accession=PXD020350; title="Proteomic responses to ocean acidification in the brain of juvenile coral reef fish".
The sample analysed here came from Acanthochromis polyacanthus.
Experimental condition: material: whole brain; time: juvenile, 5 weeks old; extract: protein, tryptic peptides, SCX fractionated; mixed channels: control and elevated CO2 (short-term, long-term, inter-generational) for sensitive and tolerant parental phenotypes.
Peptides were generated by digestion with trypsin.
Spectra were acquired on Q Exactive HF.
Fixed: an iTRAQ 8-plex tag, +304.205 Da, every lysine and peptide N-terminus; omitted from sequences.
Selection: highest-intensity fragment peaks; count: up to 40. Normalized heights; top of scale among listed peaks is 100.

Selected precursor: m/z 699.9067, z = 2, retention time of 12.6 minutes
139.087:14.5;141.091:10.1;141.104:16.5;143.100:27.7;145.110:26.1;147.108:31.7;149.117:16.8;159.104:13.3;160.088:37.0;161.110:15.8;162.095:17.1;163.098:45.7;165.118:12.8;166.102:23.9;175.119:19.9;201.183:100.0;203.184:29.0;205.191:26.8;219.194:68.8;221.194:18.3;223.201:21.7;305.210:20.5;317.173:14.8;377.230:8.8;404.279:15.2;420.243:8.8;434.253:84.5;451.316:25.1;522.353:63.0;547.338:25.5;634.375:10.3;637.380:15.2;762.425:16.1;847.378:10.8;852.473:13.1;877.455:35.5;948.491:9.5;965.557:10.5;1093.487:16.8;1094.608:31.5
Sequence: EISGAN(+0.98)AK, probability 99%
PTMs: deamidation on N6 | Chemical formula: C46[13C]14H103N15[15N]2O20 | Calculated mass: 1397.7976 Da | Precursor mass error: +0.9 ppm | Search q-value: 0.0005 | From protein: Barrier to autointegration nuclear assembly factor 1 (A0A3Q1F731) | Protein's organism: Acanthochromis polyacanthus | Observed mass: 1397.799 Da
Interpreted peaks:
m/z 305.210: whole tag
m/z 434.253: b1
m/z 451.316: y1
m/z 522.353: y2
m/z 547.338: b2
m/z 634.375: b3
m/z 637.380: y3
m/z 762.425: b5
m/z 852.473: y6
m/z 877.455: b6
m/z 948.491: b7
m/z 965.557: y7